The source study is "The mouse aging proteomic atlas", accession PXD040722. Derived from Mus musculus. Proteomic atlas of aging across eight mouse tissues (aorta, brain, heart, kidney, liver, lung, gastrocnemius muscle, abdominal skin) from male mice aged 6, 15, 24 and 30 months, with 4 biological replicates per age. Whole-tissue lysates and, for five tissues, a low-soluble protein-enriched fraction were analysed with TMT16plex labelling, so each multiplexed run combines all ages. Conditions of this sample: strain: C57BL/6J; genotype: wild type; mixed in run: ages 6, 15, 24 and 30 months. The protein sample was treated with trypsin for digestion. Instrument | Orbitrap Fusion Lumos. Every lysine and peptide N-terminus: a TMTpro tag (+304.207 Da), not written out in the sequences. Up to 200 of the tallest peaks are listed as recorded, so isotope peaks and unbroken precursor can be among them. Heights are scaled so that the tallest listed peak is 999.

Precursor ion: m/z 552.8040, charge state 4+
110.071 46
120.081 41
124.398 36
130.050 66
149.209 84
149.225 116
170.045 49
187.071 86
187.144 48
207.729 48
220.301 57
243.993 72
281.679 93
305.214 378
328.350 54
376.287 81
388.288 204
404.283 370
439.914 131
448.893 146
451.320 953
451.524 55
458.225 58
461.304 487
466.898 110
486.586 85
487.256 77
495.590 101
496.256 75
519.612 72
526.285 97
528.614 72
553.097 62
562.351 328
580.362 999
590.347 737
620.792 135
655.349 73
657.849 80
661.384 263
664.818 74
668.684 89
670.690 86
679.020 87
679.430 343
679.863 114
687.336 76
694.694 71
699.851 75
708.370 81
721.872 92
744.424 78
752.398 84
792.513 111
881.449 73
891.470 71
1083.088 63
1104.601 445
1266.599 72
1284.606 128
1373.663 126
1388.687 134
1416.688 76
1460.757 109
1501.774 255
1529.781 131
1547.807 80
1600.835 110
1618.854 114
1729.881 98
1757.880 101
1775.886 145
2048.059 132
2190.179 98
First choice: VGEATETALTTLVEK with a calcium ion in place of two protons (+37.947 Da) (unlocalised), probability 90%
Protein's organism: Mus musculus
Peaks accounted for: 187.071 is int GE | 281.679 is y2-18(2+) | 305.214 is tag ion | 376.287 is a1 | 404.283 is b1 | 451.320 is y1 | 461.304 is b2 | 562.351 is a3 | 580.362 is y2 | 590.347 is b3 | 661.384 is b4 | 679.430 is y3 | 744.424 is b5-18 | 792.513 is y4 | 1104.601 is precursor(2+) | 1388.687 is a11 | 1416.688 is b11 | 1501.774 is a12 | 1529.781 is b12 | 1547.807 is y11 | 1600.835 is y12-18 | 1618.854 is y12 | 1729.881 is y13-18 | 1757.880 is b14